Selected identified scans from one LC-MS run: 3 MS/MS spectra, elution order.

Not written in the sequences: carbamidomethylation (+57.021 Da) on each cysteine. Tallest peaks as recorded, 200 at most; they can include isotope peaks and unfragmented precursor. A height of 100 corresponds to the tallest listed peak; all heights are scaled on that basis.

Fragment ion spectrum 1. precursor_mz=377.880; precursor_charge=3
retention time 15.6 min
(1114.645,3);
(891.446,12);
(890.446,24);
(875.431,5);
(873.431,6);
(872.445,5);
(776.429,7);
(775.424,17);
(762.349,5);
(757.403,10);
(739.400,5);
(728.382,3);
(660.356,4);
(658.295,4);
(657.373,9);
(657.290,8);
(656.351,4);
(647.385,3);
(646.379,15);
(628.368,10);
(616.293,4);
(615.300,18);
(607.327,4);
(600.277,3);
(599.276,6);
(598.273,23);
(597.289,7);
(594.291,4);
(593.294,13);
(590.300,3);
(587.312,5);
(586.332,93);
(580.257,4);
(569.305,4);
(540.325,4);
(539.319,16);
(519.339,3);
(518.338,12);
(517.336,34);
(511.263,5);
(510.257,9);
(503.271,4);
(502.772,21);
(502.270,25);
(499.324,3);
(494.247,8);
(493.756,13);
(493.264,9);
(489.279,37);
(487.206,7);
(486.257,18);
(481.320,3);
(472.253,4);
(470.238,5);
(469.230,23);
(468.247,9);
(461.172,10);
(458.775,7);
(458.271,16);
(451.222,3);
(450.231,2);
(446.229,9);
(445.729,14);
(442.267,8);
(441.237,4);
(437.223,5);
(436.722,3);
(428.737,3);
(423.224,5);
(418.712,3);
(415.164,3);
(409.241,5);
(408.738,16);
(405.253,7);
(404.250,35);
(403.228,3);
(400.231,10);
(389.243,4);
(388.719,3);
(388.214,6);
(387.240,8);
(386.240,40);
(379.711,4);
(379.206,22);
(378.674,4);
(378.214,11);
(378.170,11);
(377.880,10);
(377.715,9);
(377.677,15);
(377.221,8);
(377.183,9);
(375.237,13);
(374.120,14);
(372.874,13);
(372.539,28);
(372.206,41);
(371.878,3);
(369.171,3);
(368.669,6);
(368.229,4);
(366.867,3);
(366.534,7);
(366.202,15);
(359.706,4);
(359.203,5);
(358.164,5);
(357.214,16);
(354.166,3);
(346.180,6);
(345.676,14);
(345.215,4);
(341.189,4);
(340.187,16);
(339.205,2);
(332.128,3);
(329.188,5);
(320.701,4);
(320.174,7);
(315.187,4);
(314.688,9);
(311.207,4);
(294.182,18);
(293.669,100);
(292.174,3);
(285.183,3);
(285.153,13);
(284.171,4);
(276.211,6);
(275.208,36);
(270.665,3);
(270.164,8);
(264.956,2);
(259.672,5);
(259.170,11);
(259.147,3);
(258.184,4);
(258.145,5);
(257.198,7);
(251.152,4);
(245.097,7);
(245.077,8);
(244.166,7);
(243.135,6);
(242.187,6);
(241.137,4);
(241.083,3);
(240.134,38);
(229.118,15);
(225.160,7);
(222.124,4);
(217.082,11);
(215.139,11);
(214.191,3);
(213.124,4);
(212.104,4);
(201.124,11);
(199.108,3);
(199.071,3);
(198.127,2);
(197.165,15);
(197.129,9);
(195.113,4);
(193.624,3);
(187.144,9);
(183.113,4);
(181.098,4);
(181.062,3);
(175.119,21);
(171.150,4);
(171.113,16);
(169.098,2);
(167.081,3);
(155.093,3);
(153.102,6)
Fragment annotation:
- y2 +KK, 275.208
- y3 +E, 404.250
- y4 +L, 517.336
- y4²⁺, 259.170
- y5 +E, 646.379
- y6 +E, 775.424
- y6²⁺, 388.214
- y6³⁺, 259.147
- y7 +D, 890.446
- y7²⁺, 445.729
- y8²⁺ +L, 502.270
- b2 +KL, 242.187
- b3 +D, 357.214
- b4 +E, 486.257
- b5 +E, 615.300
- b6 +L, 728.382
- b8²⁺ +EK, 493.264
- y2-H2O, 257.198
- y2-NH3, 258.184
- y3-H2O, 386.240
- y3-H2O²⁺, 193.624
- y4-H2O, 499.324
- y5-H2O, 628.368
- y5-H2O²⁺, 314.688
- y6-H2O, 757.403
- y7-H2O, 872.445
- y7-H2O²⁺, 436.722
- y8-NH3²⁺, 493.756
- b2-NH3, 225.160
- b3-H2O, 339.205
- b3-NH3, 340.187
- b4-H2O, 468.247
- b4-NH3, 469.230
- b5-H2O, 597.289
- b5-NH3, 598.273
- a2, 214.191
- precursor-H2O³⁺, 371.878
- precursor-NH3³⁺, 372.206
- precursor³⁺, 377.880
- int(LDE), 358.164
- int(DEE), 374.120
- int(LDEE), 487.206
- y4²⁺ M+1, 259.672
- y2 M+1, 276.211
- y5-H2O²⁺ M+1, 315.187
- b3-NH3 M+1, 341.189
- precursor-NH3³⁺ M+1, 372.539
- precursor-NH3³⁺ M+2, 372.874
- precursor³⁺ M+1, 378.214
- y3-H2O M+1, 387.240
- y6²⁺ M+1, 388.719
- y3 M+1, 405.253
- y7²⁺ M+1, 446.229
- b4-NH3 M+1, 470.238
- y8²⁺ M+1, 502.772
- y8²⁺ M+2, 503.271
- y4 M+1, 518.338
- y4 M+2, 519.339
- b5-NH3 M+1, 599.276
- b5-NH3 M+2, 600.277
- y5 M+1, 647.385
- y6 M+1, 776.429
- y7 M+1, 891.446
Best candidate: KLDEELEKK (confidence 99%)
Another precursor seems to contribute: VAPNSIR (2+), giving b2 171.113, y1 175.119, y3 375.237, y4 489.279, y5 586.332, y6 657.373

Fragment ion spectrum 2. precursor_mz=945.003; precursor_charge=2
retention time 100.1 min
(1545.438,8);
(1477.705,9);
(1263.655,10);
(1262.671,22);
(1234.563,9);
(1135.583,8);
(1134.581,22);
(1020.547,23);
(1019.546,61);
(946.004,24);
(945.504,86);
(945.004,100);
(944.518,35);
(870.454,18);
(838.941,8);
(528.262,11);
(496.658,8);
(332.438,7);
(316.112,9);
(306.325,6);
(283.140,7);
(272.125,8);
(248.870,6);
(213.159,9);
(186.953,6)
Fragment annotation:
- y9, 1019.546
- y10 +D, 1134.581
- y11 +K, 1262.671
- y15²⁺, 838.941
- b2 +VL, 213.159
- b5 +AED, 528.262
- b8 +VKD, 870.454
- precursor²⁺, 945.004
- int(AED), 316.112
- precursor²⁺ M+1, 945.504
- precursor²⁺ M+2, 946.004
- y9 M+1, 1020.547
- y10 M+1, 1135.583
Best candidate: VLAEDVKDPYTGEIIAR (confidence 90%)

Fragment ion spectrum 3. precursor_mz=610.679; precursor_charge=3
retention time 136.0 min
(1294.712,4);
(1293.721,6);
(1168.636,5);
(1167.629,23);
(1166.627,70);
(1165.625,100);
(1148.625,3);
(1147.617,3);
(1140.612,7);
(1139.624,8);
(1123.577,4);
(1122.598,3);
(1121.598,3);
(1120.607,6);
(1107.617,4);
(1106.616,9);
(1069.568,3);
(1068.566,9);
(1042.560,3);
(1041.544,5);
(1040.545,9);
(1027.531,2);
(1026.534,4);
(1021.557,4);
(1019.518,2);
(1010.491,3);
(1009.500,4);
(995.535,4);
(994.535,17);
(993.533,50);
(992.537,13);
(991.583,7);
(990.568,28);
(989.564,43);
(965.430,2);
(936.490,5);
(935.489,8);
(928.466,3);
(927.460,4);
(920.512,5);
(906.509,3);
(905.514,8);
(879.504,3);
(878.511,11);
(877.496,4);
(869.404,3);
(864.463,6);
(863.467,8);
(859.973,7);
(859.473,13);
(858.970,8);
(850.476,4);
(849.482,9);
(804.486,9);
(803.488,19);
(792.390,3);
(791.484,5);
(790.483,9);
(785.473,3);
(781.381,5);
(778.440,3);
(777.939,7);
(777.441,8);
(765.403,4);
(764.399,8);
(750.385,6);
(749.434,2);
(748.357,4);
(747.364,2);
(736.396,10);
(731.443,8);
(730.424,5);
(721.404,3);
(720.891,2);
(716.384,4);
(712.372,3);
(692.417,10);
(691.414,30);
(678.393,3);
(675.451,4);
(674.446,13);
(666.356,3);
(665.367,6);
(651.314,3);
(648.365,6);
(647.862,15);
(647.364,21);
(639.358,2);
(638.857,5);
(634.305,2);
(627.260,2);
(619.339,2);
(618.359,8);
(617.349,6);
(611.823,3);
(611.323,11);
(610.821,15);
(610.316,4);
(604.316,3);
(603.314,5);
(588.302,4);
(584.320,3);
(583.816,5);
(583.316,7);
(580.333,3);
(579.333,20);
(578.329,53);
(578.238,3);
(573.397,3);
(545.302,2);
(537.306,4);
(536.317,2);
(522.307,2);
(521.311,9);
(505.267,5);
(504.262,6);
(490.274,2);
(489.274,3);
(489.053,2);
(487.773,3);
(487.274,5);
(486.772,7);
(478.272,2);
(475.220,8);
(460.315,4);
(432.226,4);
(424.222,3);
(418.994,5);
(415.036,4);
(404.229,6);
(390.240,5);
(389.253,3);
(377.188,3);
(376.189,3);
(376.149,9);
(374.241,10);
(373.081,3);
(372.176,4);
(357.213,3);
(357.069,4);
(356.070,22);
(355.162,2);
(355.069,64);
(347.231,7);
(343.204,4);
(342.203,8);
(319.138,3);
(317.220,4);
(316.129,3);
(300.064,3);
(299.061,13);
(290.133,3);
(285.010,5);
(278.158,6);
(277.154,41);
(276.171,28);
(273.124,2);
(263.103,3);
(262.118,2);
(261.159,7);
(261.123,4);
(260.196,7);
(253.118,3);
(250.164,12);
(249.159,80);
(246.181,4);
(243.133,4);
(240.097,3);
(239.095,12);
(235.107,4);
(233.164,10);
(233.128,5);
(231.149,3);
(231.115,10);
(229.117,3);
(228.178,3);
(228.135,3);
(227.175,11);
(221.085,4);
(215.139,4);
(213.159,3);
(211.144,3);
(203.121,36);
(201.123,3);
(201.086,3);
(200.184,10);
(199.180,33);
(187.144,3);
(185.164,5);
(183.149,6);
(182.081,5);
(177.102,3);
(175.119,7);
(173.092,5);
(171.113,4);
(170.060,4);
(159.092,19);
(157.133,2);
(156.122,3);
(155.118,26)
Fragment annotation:
- y2 +LK, 260.196
- y3 +G, 317.220
- y4 +G, 374.241
- y5 +F, 521.311
- y5²⁺, 261.159
- y6 +G, 578.329
- y7 +I, 691.414
- y8 +V, 790.483
- y9 +D, 905.514
- y10 +Y, 1068.566
- y11 +P, 1165.625
- y11²⁺, 583.316
- y12 +K, 1293.721
- y12²⁺, 647.364
- y13²⁺ +F, 720.891
- y14²⁺ +L, 777.441
- y15²⁺ +Y, 858.970
- b2 +IY, 277.154
- b3 +L, 390.240
- b4 +F, 537.306
- b8, 1040.545
- b9 +V, 1139.624
- y4-NH3, 357.213
- y11-H2O, 1147.617
- y12-NH3²⁺, 638.857
- b9-NH3, 1122.598
- a2, 249.159
- int(GGL), 228.135
- int(GFG), 262.118
- int(GFGG), 319.138
- int(PYD), 376.149
- int(LFK), 389.253
- int(YLF), 424.222
- int(PYDV), 475.220
- int(PYDVI), 588.302
- a2 M+1, 250.164
- b2 M+1, 278.158
- y6 M+1, 579.333
- y6 M+2, 580.333
- y11²⁺ M+1, 583.816
- y11²⁺ M+2, 584.320
- y12-NH3²⁺ M+1, 639.358
- y12²⁺ M+1, 647.862
- y12²⁺ M+2, 648.365
- y7 M+1, 692.417
- y14²⁺ M+1, 777.939
- y14²⁺ M+2, 778.440
- y8 M+1, 791.484
- y15²⁺ M+1, 859.473
- y15²⁺ M+2, 859.973
- b8 M+1, 1041.544
- y10 M+1, 1069.568
- y11-H2O M+1, 1148.625
- y11 M+1, 1166.627
- y11 M+2, 1167.629
- y11 M+3, 1168.636
Best candidate: IYLFKPYDVIGFGGLK (confidence 99%)
Another precursor seems to contribute: VMWETLLSIK (2+), giving b2 231.115, y3 347.231, y4 460.315, y5 573.397, y6 674.446, y7 803.488, y8 989.564, y9 1120.607

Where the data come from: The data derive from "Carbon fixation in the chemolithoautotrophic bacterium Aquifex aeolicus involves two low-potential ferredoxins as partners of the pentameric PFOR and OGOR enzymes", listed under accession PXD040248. Taxon: Aquifex aeolicus. Experimental condition: strain: VF5; material: cells; medium: SME mineral medium with thiosulfate under H2/CO2; time: late exponential phase; extract: total protein extract (5% SDS), S-Trap digestion. Peptides were produced with trypsin as the protease. Instrument = Q Exactive; fragmentation = HCD.